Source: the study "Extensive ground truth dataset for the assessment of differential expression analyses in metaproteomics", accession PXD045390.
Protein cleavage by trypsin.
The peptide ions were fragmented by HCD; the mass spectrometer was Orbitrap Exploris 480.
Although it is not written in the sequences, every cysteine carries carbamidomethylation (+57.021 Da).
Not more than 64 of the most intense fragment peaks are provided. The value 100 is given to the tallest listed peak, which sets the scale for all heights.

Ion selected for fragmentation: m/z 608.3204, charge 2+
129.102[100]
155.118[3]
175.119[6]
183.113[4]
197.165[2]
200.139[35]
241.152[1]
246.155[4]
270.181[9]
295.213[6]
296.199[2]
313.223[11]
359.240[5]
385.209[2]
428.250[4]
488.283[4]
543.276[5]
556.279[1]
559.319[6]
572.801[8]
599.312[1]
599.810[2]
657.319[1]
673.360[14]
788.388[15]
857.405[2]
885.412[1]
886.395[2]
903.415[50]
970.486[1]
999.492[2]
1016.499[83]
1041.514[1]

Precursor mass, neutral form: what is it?
The expression (m/z − 1.00728) × 2 evaluates to 1214.626 Da.

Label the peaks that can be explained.
m/z 175.119: y1 +R
m/z 246.155: y2 +A
m/z 359.240: y3 +L
m/z 488.283: y4 +E
m/z 559.319: y5 +A
m/z 673.360: y6 +N
m/z 788.388: y7 +D
m/z 903.415: y8 +D
m/z 1016.499: y9 +L
m/z 572.801: y10++ +K
m/z 200.139: b2 +AK
m/z 313.223: b3 +L
m/z 428.250: b4 +D
m/z 543.276: b5 +D
m/z 657.319: b6 +N
m/z 857.405: b8 +AE
m/z 970.486: b9 +L
m/z 1041.514: b10 +A
m/z 885.412: y8-H2O
m/z 886.395: y8-NH3
m/z 183.113: b2-NH3
m/z 295.213: b3-H2O
m/z 296.199: b3-NH3
m/z 599.312: p-H2O++
m/z 599.810: p-NH3++
m/z 385.209: int. AELA

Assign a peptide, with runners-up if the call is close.
AKLDDNAELAR
Estimated confidence: almost certain, 99%

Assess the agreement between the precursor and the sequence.
The mass error is +0.6 ppm, as the calculated m/z is 608.3200.